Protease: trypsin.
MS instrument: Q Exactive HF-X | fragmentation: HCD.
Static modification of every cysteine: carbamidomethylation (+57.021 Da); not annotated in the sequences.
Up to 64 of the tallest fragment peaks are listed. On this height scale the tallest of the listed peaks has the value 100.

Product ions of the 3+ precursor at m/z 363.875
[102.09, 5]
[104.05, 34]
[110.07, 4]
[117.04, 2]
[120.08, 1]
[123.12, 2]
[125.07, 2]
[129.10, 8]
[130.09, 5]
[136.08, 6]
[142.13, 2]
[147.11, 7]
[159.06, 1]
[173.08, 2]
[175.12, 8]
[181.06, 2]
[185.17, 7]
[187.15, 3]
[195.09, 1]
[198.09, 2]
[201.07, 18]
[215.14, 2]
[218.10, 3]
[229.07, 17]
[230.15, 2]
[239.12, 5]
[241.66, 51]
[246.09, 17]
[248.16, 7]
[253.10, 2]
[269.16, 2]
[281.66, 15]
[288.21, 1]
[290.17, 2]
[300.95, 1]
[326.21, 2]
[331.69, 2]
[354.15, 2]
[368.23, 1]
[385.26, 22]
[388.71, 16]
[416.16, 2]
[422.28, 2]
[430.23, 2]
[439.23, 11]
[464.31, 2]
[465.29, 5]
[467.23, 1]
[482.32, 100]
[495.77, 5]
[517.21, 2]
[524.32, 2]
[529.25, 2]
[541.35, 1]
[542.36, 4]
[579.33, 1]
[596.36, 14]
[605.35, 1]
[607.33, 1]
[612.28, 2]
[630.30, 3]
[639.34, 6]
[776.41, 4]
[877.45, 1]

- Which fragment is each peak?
  y1+ +K at 147.11, y2+ +T at 248.16, y4+ +YI at 524.32, y5+ +D at 639.34, y6+ +H at 776.41, y6++ at 388.71, y7+ +T at 877.45, y7++ at 439.23, y8++ +L at 495.77, y1-H2O+ at 129.10, y1-NH3+ at 130.09, y2-H2O+ at 230.15, y7-H2O++ at 430.23, a2+ at 185.17, imm(H) at 110.07, imm(Y) at 136.08

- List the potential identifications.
  VLTHDYITK [0.99]

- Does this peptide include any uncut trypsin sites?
  Zero.